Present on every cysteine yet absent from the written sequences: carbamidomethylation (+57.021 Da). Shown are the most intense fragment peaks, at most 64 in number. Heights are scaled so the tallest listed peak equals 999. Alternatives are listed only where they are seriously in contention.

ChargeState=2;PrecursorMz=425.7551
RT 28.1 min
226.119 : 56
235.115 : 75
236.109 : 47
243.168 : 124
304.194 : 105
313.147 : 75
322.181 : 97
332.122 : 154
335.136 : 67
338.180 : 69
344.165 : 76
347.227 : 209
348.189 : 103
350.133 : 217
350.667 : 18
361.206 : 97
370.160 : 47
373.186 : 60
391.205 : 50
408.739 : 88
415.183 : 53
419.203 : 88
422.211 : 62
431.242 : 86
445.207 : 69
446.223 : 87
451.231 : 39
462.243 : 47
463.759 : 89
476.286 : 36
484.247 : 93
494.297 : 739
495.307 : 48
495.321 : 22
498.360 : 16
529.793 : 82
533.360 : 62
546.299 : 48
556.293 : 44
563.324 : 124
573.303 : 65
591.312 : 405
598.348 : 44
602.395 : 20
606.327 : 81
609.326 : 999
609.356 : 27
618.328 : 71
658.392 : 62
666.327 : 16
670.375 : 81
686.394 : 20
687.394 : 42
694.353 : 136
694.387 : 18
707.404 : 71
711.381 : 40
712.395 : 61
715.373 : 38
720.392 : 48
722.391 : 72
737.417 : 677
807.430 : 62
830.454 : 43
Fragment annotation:
ion	m/z
y_5	609.326
y_4	494.297
y_6	737.417
b_5	591.312
internal DFS	350.133
y_3	347.227
internal DFS-H2O	332.122
y_2-NH3	243.168
internal FSL	348.189
b_5-H2O	573.303
y_6-NH3	720.392
y_4-H2O	476.286
b_6-H2O	686.394
Candidates, best first:
1. LKDFSLK 50%
2. IKDFSLK 50%
Precursor neutral mass: 849.496 Da

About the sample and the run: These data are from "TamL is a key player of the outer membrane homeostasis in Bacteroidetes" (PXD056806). Source species: Flavobacterium johnsoniae. The sample: medium: CYE medium. The proteins underwent trypsin digestion. The instrument used was timsTOF Pro.